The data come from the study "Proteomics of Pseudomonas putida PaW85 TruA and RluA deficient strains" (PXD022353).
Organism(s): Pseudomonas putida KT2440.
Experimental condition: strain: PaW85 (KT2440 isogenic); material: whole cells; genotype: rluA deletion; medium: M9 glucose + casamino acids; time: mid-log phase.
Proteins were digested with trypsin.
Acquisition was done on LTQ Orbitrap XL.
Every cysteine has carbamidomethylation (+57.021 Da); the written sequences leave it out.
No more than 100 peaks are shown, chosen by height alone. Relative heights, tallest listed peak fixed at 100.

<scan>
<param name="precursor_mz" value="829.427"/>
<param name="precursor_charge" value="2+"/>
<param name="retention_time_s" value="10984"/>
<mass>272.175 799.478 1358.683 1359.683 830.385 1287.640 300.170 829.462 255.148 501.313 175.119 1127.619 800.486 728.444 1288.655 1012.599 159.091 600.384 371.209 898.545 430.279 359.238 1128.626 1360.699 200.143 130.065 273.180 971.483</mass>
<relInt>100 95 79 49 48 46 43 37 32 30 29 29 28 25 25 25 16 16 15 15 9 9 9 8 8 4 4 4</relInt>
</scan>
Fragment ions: {"175.119": "y1", "359.238": "y3", "430.279": "y4", "501.313": "y5", "600.384": "y6", "728.444": "y7", "799.478": "y8", "898.545": "y9", "1012.599": "y10", "1127.619": "y11", "1287.640": "y12", "1358.683": "y13", "300.170": "b2", "371.209": "b3", "272.175": "a2", "159.091": "immonium W", "273.180": "a2 isotope", "800.486": "y8 isotope", "1128.626": "y11 isotope", "1359.683": "y13 isotope"}
Suggested sequence: WLACDNVAQVAAAIR
Confidence: 99%
Lower-ranked matches: nothing close
Theoretical neutral mass: 1656.8406 Da | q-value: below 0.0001 | Protein match: Methylthioribose-1-phosphate isomerase (mtnA, Q88M09) | Position in protein: 35-49 | Taxon: Pseudomonas putida